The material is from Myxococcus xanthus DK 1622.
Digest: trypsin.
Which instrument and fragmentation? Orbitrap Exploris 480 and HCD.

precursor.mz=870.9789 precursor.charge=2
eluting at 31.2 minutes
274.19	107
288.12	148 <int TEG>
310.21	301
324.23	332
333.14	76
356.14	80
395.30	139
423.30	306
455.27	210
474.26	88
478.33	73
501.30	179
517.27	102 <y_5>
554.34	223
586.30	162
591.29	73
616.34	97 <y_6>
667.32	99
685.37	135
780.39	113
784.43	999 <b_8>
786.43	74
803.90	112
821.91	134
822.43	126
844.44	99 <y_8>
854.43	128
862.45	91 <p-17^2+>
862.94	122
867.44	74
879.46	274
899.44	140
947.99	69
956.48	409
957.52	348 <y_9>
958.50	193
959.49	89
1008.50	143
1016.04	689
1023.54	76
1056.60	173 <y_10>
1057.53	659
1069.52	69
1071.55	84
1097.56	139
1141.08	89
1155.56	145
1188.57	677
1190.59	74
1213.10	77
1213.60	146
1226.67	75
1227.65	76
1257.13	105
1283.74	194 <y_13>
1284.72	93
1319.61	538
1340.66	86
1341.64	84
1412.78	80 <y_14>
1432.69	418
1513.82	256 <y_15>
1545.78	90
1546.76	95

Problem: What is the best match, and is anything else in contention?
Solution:
#1 VQTEGGLVLEVVASSPR [99%]

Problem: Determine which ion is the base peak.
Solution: Ion: b_8. m/z: 784.43. Corresponds to the first 8 residues (VQTEGGLV), charge 1+.

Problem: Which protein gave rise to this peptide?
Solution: CBS/transporter associated domain protein (MXAN_4795, Q1D316), residues 393 to 409.